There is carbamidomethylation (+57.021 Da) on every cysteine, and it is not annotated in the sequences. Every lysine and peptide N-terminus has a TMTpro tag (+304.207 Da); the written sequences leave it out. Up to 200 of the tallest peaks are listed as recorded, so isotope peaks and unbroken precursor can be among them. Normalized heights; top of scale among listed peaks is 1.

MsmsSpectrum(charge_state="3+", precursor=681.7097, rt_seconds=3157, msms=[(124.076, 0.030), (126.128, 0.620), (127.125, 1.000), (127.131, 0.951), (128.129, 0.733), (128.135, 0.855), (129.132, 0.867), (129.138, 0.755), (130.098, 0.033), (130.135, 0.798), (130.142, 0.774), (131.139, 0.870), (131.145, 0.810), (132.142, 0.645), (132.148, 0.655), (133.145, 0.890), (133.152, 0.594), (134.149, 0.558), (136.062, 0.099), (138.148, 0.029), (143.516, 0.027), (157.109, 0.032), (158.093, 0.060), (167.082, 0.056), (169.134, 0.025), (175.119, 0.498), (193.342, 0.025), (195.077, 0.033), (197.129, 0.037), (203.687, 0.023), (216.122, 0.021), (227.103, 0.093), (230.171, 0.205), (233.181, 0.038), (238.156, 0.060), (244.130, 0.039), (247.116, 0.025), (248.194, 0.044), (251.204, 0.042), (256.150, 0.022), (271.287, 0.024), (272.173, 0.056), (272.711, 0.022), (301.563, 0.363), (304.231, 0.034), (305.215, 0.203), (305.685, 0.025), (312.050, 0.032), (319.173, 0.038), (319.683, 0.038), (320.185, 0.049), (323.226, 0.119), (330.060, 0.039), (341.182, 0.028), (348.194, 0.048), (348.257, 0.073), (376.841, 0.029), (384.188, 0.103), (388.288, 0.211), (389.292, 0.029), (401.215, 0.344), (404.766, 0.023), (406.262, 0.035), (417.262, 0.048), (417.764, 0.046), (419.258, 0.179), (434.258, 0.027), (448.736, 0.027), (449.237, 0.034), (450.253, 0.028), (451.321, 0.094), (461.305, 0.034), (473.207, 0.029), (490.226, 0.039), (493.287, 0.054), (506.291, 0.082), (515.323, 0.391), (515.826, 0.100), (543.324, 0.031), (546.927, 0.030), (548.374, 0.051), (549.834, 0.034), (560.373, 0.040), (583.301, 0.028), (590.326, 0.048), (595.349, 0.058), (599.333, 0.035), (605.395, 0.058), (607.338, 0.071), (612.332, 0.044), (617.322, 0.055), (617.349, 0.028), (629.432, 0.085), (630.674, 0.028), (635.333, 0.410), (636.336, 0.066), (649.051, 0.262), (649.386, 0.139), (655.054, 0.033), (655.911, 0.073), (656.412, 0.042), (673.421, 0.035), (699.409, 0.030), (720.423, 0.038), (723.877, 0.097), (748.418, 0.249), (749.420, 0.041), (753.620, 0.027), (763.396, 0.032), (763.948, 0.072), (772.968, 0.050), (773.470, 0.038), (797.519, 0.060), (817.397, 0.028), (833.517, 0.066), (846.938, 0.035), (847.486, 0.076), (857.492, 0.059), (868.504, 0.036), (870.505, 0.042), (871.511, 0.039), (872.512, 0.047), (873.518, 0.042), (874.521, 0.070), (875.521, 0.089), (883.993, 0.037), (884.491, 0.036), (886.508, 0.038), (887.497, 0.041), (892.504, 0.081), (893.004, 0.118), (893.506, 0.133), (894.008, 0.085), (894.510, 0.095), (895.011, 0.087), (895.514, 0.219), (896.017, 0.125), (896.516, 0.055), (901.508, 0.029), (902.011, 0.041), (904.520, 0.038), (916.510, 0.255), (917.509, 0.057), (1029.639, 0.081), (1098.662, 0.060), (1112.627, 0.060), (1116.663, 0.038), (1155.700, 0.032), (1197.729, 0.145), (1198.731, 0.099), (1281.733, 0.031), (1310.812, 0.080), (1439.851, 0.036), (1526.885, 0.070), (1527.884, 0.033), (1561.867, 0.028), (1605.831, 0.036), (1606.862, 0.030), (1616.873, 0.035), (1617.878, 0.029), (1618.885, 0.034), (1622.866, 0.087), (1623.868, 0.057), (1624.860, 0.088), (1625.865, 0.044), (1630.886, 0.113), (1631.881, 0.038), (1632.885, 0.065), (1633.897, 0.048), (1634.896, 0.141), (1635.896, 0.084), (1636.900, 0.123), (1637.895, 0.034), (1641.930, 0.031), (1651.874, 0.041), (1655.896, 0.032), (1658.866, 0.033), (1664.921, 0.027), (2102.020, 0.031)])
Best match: NSELVS[Phospho]PVKPER
Conf.: 0.99
Chemical formula: C74[13C]14H150N19[15N]4O29P
Matched intensity: 74%
Bonds covered: 9 of 11
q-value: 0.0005
Protein's organism: Mus musculus
Neutral mass: 2042.107 Da
Order not fixed by the main ion series: P7-V8, P10-E11
Assigned peaks: 175.119 y_1 | 401.215 y_3 | 833.517 y_4 | 417.262 y_4(2+) | 1029.639 y_6 | 515.323 y_6(2+) | 1624.860 y_11 | 419.258 b_1 | 506.291 b_2 | 635.333 b_3 | 748.418 b_4 | 847.486 b_5 | 157.109 y_1-18 | 158.093 y_1-17 | 384.188 y_3-17 | 1098.662 y_7-98 | 549.834 y_7-98(2+) | 1197.729 y_8-98 | 1310.812 y_9-98 | 655.911 y_9-98(2+) | 1439.851 y_10-98 | 1526.885 y_11-98 | 1606.862 y_11-18 | 763.948 y_11-98(2+) | 617.322 b_3-18 | 916.510 b_6-98 | 1112.627 b_8-98 | 772.968 b_9-98(2+) | 607.338 a_3 | 720.423 a_4 | 649.051 prec-98(3+) | 169.134 PV-28 internal | 197.129 PV internal | 227.103 PE internal | 629.432 PVK internal | 305.215 intact tag | 126.128 reporter | 127.125 reporter | 127.131 reporter | 128.129 reporter | 128.135 reporter | 129.132 reporter | 129.138 reporter | 130.135 reporter | 130.142 reporter | 131.139 reporter | 131.145 reporter | 132.142 reporter | 132.148 reporter | 133.145 reporter | 133.152 reporter | 134.149 reporter | 417.764 y_4(2+) M+1 | 515.826 y_6(2+) M+1 | 636.336 b_3 M+1 | 649.386 prec-98(3+) M+1 | 656.412 y_9-98(2+) M+1 | 749.420 b_4 M+1 | 773.470 b_9-98(2+) M+1 | 917.509 b_6-98 M+1 | 1198.731 y_8-98 M+1 | 1527.884 y_11-98 M+1 | 1625.865 y_11 M+1

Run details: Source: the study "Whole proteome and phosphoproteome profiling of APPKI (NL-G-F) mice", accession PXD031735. This sample is of Mus musculus origin. Proteins were digested with trypsin. Spectra were recorded on Q Exactive HF using HCD fragmentation.